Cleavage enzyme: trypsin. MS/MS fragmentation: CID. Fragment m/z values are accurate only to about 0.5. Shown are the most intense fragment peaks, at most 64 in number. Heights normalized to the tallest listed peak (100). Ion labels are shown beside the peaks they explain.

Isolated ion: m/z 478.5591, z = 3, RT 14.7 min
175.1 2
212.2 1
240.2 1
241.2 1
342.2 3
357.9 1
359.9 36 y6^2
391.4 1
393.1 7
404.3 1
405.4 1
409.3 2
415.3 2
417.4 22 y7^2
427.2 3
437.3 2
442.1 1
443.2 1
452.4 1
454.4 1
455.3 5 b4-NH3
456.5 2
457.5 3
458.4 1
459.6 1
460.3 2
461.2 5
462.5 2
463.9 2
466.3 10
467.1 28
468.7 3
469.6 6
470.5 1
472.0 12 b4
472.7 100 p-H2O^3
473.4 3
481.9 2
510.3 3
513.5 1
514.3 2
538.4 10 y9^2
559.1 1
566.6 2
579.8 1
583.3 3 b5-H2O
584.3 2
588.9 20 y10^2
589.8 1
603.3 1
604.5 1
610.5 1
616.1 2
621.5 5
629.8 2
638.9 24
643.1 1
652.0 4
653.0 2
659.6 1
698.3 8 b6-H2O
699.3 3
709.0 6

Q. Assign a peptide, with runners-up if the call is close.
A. {"QETLEDGNRSER": "firm, 99%"}